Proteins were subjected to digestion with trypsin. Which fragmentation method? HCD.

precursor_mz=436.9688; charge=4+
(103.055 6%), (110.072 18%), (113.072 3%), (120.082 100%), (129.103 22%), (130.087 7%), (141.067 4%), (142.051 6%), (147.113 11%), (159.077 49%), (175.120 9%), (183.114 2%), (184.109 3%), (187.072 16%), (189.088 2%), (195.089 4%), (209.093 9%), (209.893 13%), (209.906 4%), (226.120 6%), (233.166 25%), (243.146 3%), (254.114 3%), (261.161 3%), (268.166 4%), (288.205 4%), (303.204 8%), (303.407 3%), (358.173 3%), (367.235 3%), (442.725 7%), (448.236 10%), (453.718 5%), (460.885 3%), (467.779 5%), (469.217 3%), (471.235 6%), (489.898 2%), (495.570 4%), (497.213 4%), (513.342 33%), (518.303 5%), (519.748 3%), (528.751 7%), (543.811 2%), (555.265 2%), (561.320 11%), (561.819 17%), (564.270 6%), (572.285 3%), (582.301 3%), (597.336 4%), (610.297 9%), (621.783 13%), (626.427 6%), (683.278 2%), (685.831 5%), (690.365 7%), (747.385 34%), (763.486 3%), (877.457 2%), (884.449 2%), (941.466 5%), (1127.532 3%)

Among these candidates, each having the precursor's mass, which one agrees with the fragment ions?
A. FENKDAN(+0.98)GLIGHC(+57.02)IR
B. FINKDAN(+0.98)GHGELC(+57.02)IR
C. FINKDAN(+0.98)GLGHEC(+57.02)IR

Option: B; peptide: FINKDAN(+0.98)GHGELC(+57.02)IR. Matched b and y ions by option: 3 for A, 17 for B and 14 for C.

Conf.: 99%
Fragment ions:
Imm-F	120.08
DA-CO internal	159.08
y6	747.39
a2	233.17
Imm-H	110.07
DA internal	187.07
y11 2+	621.78
y4	561.32
y3	448.24
y1	175.12
y5	690.37
y9 2+	528.75
y7 2+	442.73
y10 2+	564.27
y8 2+	471.24
y8	941.47
y12 2+	685.83
GH internal	195.09
y2	288.21
y13 3+	495.57
NKD internal	358.17
NK internal	243.15
y10	1127.53
y9-H2O 2+	519.75
b2	261.16
y10-H2O 2+	555.27
y7	884.45